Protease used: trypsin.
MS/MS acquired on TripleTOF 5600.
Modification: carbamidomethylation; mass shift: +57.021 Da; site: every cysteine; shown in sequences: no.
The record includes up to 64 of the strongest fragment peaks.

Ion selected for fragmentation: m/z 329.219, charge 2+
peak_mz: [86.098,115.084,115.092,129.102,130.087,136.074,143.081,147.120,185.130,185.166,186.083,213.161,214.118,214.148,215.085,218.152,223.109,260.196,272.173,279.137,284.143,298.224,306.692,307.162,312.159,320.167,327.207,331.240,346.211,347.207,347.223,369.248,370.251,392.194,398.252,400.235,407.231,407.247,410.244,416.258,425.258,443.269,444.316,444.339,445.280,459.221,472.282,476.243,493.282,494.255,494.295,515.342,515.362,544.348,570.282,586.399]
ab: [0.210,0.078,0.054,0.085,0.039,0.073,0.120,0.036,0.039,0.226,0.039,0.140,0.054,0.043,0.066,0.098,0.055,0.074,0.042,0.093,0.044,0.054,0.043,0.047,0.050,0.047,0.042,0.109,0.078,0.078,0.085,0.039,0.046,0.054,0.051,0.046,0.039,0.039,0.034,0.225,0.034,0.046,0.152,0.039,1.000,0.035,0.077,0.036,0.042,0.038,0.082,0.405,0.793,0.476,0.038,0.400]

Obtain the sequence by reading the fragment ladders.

Since the precursor at m/z 329.219 has charge 2+, its neutral mass is 656.423 Da.

Reading from the C-terminal end, the y series starts at water plus a proton (19.018):
y2 218.152: +199.134 = a gap that could be A + K
y3 331.240: +113.088 = L/I
y4 444.316: +113.076 = L/I
y5 515.362: +71.046 = A
y6 586.399: +71.037 = A
Last y ion to MH+: 71.03 = A

Beginning at a proton (1.007), read the b ions from the N-terminus:
b2 143.081: +142.074 = a mass that would fit A + A
b3 214.118: +71.037 = A
b4 327.207: +113.089 = L/I
Final b -> MH+ less water: 312.21 = a mass that would fit R + R

Partial sequence: AAALL[199.134]. I and L are not distinguished.

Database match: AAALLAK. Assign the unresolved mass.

- AK: calculated 199.132, observed 199.134
Its calculated mass is 656.422 Da, and the precursor gives 656.423.

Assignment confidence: good
Other contenders: AAAILAK [speculative]
Peak assignments, taking the likeliest candidate: 218.152: y2, 331.240: y3, 444.316: y4, 515.362: y5, 586.399: y6, 143.081: b2, 214.118: b3, 327.207: b4, 130.087: y1-NH3, 214.148: y4-NH3++, 86.098: imm. L/I